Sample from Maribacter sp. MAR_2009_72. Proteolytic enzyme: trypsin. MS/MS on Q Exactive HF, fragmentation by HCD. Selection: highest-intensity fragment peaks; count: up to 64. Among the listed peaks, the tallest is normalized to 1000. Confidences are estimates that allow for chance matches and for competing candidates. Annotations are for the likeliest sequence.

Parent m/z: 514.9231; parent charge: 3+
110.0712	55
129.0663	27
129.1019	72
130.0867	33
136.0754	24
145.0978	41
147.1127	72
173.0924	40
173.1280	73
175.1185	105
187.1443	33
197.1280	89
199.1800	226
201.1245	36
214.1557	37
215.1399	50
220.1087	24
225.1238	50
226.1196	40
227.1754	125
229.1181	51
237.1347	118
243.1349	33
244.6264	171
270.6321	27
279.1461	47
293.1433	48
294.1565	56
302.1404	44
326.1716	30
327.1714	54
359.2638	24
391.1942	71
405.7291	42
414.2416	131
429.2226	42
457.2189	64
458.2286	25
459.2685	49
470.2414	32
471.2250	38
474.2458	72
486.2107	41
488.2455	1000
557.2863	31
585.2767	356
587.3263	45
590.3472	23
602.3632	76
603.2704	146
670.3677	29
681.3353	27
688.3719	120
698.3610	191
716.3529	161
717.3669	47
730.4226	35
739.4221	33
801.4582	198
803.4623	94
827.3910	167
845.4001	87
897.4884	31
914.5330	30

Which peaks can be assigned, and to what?
175.1185 [y(1)], 391.1942 [y(3)], 488.2455 [y(4)], 244.6264 [y(4)^2], 603.2704 [y(5)], 302.1404 [y(5)^2], 716.3529 [y(6)], 845.4001 [y(7)], 237.1347 [b(2)], 294.1565 [b(3)], 457.2189 [b(4)], 585.2767 [b(5)], 293.1433 [b(5)^2], 698.3610 [b(6)], 470.2414 [y(4)-H2O], 471.2250 [y(4)-NH3], 220.1087 [b(4)-H2O^2], 681.3353 [b(6)-NH3], 429.2226 [a(4)], 557.2863 [a(5)], 670.3677 [a(6)], 201.1245 [int(ID-CO)], 215.1399 [int(IE-CO)], 225.1238 [int(IE-H2O)], 229.1181 [int(ID)], 243.1349 [int(IE)], 326.1716 [int(IDP)], 486.2107 [int(HGYQ)], 110.0712 [imm. H], 136.0754 [imm. Y]

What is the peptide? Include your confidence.
VHGYQIEIDPSER
Certainty: confident

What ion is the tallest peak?
m/z 488.2455 corresponds to y(4), i.e. the last 4 residues (PSER), charge 1+.

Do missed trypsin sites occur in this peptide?
No.